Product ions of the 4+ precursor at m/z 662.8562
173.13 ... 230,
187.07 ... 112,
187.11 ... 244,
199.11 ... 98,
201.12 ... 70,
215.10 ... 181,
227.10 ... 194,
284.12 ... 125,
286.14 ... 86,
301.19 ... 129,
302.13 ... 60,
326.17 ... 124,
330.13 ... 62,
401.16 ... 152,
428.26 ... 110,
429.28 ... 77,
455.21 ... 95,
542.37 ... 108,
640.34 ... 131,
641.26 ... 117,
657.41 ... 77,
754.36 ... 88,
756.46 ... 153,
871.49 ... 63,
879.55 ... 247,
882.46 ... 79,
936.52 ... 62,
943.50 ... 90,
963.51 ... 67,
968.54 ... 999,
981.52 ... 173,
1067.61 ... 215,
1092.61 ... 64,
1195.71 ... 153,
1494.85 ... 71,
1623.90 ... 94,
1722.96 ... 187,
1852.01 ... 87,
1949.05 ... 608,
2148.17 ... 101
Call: ADVDVSLPEVEGEIKVPDVDIKGPK 0.99
Mods: none; Mass error: +0.0 ppm; Explained intensity: 77%; Backbone bonds with an ion: 16 of 24; Organism: Cricetulus griseus; Order taken from the database: A1-D2, V5-L7, G12-I14, V19-D20, G23-K25
Annotated peaks: 301.19 [y3], 429.28 [y4], 542.37 [y5], 756.46 [y7], 871.49 [y8], 968.54 [y9], 1067.61 [y10], 1195.71 [y11], 1494.85 [y14], 1623.90 [y15], 1722.96 [y16], 1852.01 [y17], 1949.05 [y18], 187.07 [b2], 286.14 [b3], 401.16 [b4], 173.13 [internal-SL-CO], 187.11 [internal-VS], 199.11 [internal-PE-CO], 201.12 [internal-SL], 215.10 [internal-DV], 227.10 [internal-PE], 284.12 [internal-DVS-H2O], 302.13 [internal-DVS], 326.17 [internal-PEV], 330.13 [internal-DVD], 455.21 [internal-PEVE]

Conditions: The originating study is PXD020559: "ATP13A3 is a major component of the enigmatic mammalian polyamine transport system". In terms of species, the sample is from Cricetulus griseus. Sample details: strain: CHO cells; material: cells; extract: membrane fraction. Protease for the digest: trypsin. The data come from Q Exactive HF. Charge deconvolution was applied to those fragments whose charge was readable.